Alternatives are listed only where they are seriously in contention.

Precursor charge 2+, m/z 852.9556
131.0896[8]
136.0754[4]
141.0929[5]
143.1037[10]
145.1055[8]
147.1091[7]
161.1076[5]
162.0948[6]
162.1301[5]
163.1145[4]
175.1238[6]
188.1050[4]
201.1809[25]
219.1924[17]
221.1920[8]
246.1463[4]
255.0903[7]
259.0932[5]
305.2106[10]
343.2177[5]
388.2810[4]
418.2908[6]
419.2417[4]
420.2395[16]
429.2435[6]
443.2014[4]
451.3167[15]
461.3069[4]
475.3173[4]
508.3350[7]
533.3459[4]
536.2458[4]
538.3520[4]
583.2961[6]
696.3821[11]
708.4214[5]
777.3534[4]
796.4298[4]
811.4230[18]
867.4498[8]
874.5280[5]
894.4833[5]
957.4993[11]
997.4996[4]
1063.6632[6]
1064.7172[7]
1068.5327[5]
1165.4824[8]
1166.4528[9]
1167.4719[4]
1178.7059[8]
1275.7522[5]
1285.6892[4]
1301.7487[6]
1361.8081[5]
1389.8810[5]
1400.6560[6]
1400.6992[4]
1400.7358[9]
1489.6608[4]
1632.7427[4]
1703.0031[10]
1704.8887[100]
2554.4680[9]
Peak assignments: 136.0754 imm Y | 305.2106 tag ion | 420.2395 b1 | 451.3167 y1 | 508.3350 y2 | 583.2961 b2 | 696.3821 b3 | 708.4214 y4 | 811.4230 b4 | 894.4833 y5 | 997.4996 b5 | 1068.5327 b6 | 1285.6892 y8
Call: [iTRAQ8plex]-DYLDWAEGK[iTRAQ8plex]
Estimated probability: 0.99
Theoretical neutral mass: 1703.8980 Da | Error: -0.8 ppm | Share of listed intensity explained: 21% | Bonds covered: 8 of 8

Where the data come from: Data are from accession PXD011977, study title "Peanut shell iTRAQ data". The sample is from Arachis hypogaea. Conditions of this sample: run type: fraction series; material: shell; extract: high-pH reversed-phase peptide fraction; itraq channels: mixed treatment conditions. Digested with trypsin. The instrument was TripleTOF 5600.